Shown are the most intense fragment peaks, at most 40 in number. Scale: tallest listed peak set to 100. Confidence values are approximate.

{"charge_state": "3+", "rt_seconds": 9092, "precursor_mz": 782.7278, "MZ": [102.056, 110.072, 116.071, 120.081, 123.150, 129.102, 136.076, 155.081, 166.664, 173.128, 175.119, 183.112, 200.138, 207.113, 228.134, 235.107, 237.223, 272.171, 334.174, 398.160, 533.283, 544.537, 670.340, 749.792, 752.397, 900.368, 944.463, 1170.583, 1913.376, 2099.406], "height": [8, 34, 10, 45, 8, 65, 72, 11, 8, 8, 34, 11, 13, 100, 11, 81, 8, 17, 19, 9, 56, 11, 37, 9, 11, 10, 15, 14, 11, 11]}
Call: SFVLNLGKDSN(+0.98)NLC(+57.02)LHFNPR
Certainty: toss-up
Alternatives: SFVLN(+0.98)LGKDSNNLC(+57.02)LHFNPR (long shot)
Localization is not certain.
Organism: Homo sapiens
Fragment annotation, taking the likeliest candidate:
mz,ion
110.072,imm. H
120.081,imm. F
175.119,y1
200.138,int LN-CO
207.113,a2
228.134,int LN
235.107,b2
272.171,y2
334.174,b3
533.283,y4
670.340,y5
1170.583,y9

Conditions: Sample from Homo sapiens. Sample conditions: material: primary fibroblasts; treatment: untreated control; extract: nuclear protein fraction; method: LC-MS/MS Q Exactive, data-dependent, label-free. Enzymatic digestion was performed using trypsin. Precursors were fragmented using HCD.